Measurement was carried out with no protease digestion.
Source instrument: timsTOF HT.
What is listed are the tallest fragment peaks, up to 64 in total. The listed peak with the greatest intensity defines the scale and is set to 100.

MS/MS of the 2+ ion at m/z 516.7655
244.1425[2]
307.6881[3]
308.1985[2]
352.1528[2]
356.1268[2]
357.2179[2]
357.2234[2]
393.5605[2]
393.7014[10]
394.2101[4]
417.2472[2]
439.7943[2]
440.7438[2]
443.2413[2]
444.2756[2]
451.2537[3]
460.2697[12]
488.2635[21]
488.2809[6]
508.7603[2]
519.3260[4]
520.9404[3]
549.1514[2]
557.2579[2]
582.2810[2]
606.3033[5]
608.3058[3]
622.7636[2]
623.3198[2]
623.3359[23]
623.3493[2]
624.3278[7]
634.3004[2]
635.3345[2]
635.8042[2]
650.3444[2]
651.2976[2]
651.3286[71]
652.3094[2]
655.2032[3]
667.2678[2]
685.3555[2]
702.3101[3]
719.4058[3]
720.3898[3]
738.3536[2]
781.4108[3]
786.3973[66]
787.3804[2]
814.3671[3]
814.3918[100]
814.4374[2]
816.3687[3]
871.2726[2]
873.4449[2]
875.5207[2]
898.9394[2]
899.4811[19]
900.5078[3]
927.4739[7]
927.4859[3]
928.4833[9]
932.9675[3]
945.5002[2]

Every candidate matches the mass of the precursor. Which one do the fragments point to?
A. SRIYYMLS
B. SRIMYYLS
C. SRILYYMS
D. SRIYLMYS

Option B.

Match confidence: confident, 99%
Assigned peaks:
* 244.1425 = b2
* 357.2234 = b3
* 460.2697 = a4
* 488.2635 = b4
* 623.3359 = a5
* 634.3004 = b5-17
* 651.3286 = b5
* 786.3973 = a6
* 814.3918 = b6
* 899.4811 = a7
* 927.4739 = b7
* 928.4833 = b7 iso1
* 945.5002 = y7